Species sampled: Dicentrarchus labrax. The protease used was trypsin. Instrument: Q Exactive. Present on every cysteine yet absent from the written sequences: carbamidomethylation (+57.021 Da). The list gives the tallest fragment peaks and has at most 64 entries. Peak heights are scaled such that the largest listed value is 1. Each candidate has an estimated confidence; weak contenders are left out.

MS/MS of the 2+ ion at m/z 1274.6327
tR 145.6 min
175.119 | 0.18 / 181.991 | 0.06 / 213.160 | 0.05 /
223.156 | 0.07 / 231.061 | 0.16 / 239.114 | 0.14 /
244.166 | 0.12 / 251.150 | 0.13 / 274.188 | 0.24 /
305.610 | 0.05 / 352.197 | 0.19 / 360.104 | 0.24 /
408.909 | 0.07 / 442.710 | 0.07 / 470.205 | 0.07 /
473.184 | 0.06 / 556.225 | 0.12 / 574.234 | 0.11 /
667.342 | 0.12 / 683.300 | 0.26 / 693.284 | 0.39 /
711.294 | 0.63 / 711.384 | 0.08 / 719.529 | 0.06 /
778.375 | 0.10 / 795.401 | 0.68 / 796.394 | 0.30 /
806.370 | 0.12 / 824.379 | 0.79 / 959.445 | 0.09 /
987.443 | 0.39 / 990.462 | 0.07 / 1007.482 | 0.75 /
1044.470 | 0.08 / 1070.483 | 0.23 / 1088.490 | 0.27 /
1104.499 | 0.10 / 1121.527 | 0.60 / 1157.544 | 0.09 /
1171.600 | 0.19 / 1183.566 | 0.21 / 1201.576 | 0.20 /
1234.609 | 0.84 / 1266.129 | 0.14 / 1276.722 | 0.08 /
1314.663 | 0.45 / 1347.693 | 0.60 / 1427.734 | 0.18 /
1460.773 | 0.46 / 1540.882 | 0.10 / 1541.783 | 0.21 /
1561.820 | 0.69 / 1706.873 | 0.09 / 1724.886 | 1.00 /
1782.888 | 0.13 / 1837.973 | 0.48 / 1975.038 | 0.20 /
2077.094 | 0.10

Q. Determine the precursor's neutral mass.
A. 2547.251 Da. Working: subtract the proton mass 1.00728 from the m/z, then multiply by 2.

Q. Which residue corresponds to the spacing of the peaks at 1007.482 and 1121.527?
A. The residue mass of asparagine (N) is 114.043, which matches the gap of 114.045.

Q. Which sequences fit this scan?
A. DDELTHLYTLILNPDQTYEVR
Reliability: almost certain

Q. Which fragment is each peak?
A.
| m/z | ion |
|---|---|
| 1724.886 | y14 |
| 1234.609 | y10 |
| 824.379 | b7 |
| 1007.482 | y8 |
| 1561.820 | y13 |
| 795.401 | y6 |
| 711.294 | b6 |
| 1121.527 | y9 |
| 1347.693 | y11 |
| 1837.973 | y15 |
| 1460.773 | y12 |
| 1314.663 | b11 |
| 987.443 | b8 |
| 693.284 | b6-H2O |
| 1088.490 | b9 |
| 683.300 | a6 |
| 360.104 | b3 |
| 274.188 | y2 |
| 1070.483 | b9-H2O |
| 1541.783 | b13 |
| 1183.566 | b10-H2O |
| 1201.576 | b10 |
| 1975.038 | y16 |
| 352.197 | int(LTH) |
| 175.119 | y1 |
| 1427.734 | b12 |
| 231.061 | b2 |
| 239.114 | int(TH) |
| 1266.129 | prec-NH3^2 |
| 251.150 | int(HL) |
| 556.225 | b5-H2O |
| 806.370 | b7-H2O |
| 667.342 | y5 |
| 574.234 | b5 |
| 1104.499 | y9-NH3 |
| 778.375 | y6-NH3 |
| 959.445 | a8 |
| 1706.873 | y14-H2O |
| 223.156 | int(HL-CO) |
| 990.462 | y8-NH3 |
| 473.184 | b4 |